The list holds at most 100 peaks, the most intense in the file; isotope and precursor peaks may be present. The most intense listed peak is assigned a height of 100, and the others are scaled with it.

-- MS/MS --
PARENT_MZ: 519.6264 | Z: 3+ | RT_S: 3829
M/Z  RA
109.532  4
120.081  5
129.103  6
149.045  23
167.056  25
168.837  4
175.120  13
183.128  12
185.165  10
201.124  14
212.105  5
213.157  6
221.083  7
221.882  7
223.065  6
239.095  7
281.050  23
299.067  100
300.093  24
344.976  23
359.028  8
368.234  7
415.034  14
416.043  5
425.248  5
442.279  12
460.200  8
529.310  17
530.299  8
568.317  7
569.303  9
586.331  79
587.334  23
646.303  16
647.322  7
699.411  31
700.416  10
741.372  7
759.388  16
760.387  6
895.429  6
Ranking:
1. SDKESVLVLGSGPIR (almost certain, 99%)
PTMs: none | Calculated monoisotopic mass: 1555.8570 Da | Explained intensity: 43% | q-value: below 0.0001 | Protein: Carbamoyl phosphate synthase large chain (carB, Q04K48) | Location: 549-563 | Precursor neutral mass: 1555.857 Da | Order not shown by the fragments: S1-E4, S5-V6, G12-I14
Peak assignments: y1 at 175.120, y4 at 442.279, y5 at 529.310, y6 at 586.331, y7 at 699.411, b4 at 460.200, b6 at 646.303, b7 at 759.388, y3-17 at 368.234, y4-17 at 425.248, y6-18 at 568.317, y6-17 at 569.303, b7-18 at 741.372, y6 M+1 at 587.334, y7 M+1 at 700.416, b7 M+1 at 760.387

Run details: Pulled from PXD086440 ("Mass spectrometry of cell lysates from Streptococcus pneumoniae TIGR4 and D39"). Species listed for the study: Streptococcus pneumoniae TIGR4 and Streptococcus pneumoniae D39. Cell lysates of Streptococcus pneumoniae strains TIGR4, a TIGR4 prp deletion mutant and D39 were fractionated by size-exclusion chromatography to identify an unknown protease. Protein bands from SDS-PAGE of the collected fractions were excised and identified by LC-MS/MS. Experimental condition: strain: TIGR4; genotype: wild type; material: cell lysate; extract: size-exclusion fractions 4-5, >10 kDa, SDS-PAGE band. The sample was digested using trypsin. Acquisition was done on Q Exactive HF.